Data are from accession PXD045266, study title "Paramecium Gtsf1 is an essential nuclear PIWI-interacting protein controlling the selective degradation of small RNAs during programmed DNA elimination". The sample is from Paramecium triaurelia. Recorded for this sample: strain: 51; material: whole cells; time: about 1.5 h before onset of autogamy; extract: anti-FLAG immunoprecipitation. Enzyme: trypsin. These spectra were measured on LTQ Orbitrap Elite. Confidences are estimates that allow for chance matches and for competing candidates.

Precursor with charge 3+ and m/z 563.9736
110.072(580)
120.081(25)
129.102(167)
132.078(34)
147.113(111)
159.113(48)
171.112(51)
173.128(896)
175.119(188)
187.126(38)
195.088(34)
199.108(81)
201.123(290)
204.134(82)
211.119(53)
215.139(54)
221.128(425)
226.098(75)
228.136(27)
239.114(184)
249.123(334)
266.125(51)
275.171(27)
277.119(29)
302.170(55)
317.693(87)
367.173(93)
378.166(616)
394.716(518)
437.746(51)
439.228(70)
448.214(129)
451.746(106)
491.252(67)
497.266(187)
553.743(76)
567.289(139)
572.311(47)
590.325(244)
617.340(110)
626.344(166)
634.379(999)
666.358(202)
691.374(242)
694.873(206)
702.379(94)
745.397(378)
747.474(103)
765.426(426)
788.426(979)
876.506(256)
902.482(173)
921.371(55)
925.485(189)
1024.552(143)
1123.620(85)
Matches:
1. SITHQVVHPTTQSVR (almost certain)
Modifications: none; Theoretical neutral mass: 1688.8958 Da; Mass error: +1.9 ppm; Matched intensity: 65%; Cleavages seen: 10 of 14; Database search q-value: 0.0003; Precursor neutral mass: 1688.899 Da; Residues the ladder does not order: S1-I2, T11-V14
Fragment annotation: {"y1": 175.119, "y5": 590.325, "y6": 691.374, "y7": 788.426, "y7^2": 394.716, "y8": 925.485, "y9": 1024.552, "y10": 1123.620, "y11^2": 626.344, "y12^2": 694.873, "y13^2": 745.397, "y13^3": 497.266, "b2": 201.123, "b3": 302.170, "b4": 439.228, "b5": 567.289, "b6": 666.358, "b7": 765.426, "b8": 902.482, "b8^2": 451.746, "y5-H2O": 572.311, "y11-H2O^2": 617.340, "a2": 173.128, "internal PT-CO": 171.112, "internal PT": 199.108, "internal TH-CO": 211.119, "internal IT": 215.139, "internal QV": 228.136, "internal TH": 239.114, "internal HQ": 266.125, "internal THQ": 367.173, "immonium H": 110.072}